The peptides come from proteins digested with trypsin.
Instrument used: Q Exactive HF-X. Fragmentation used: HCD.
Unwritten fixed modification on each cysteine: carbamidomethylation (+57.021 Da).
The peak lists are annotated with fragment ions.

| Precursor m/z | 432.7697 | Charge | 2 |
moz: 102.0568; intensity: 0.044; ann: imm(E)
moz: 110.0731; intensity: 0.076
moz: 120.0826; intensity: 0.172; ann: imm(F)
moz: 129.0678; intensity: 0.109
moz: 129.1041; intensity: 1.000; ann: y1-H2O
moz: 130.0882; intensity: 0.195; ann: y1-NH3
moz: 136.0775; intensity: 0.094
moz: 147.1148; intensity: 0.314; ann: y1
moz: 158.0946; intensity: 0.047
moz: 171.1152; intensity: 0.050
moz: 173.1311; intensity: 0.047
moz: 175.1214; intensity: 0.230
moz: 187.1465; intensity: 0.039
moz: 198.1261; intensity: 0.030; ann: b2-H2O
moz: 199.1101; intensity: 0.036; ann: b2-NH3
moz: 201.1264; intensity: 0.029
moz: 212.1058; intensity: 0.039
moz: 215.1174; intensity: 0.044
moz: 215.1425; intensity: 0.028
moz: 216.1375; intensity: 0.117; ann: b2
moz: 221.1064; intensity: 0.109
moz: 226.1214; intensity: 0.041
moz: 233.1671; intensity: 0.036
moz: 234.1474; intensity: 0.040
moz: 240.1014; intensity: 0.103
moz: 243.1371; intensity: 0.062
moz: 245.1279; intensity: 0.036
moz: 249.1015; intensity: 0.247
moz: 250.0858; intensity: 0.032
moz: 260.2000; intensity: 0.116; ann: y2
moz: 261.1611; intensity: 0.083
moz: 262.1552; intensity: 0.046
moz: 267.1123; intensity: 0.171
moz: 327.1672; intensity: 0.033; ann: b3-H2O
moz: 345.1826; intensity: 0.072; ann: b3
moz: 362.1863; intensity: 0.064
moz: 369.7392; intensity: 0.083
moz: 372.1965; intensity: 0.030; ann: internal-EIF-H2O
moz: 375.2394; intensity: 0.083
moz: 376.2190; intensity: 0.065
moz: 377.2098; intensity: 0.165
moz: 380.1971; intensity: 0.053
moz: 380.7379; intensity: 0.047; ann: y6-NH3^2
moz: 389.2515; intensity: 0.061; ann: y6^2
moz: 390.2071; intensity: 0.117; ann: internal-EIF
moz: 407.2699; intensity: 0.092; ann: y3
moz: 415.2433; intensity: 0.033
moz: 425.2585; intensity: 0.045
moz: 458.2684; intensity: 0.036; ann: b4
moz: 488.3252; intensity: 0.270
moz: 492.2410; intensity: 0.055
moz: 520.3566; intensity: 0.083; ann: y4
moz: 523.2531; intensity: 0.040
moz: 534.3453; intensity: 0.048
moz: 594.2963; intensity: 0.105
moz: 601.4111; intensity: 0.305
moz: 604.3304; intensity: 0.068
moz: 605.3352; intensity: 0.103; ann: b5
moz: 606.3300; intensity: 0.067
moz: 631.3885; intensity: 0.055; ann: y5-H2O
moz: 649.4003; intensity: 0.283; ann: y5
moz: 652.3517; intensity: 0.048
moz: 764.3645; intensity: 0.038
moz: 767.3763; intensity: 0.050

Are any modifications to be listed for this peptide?
None.

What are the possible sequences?
SKEIFIK
Confidence: probable

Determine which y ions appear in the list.
y1, y2, y3, y4, y5 and y6.

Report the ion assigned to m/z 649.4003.
The peak at m/z 649.4003 is assigned to y5, which represents the last 5 residues (EIFIK), charge 1+.

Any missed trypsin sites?
Cleavage did not occur after K2; the total is 1.

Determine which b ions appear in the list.
b2, b3, b4 and b5.